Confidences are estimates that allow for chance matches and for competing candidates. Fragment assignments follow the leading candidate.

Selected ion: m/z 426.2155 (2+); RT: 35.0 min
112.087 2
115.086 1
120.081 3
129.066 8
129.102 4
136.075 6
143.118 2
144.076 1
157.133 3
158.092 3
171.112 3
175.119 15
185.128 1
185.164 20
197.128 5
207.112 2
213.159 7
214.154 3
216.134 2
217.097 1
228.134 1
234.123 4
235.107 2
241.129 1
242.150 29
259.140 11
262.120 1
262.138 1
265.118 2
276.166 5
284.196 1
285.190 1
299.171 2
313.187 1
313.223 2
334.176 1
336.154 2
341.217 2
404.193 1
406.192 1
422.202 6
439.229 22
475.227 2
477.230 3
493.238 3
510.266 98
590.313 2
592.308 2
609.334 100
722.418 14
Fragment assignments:
- 120.081: imm F
- 234.123: a2+
- 262.120: b2+
- 262.138: y2+
- 406.192: y4+
- 477.230: y5+
- 590.313: y6+
Sequences that fit:
#1 NFLAGSKD (more likely than not, 65%)
Observed mass: 850.416 Da

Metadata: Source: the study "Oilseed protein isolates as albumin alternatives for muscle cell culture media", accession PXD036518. Sample details: organism: Glycine max; material: soybean protein isolate; extract: alkaline extraction, acid precipitation, soluble at pH 7.2, ultrafiltration 3 kDa. Proteolytic enzyme: trypsin. Measured on Orbitrap Exploris 480 (HCD).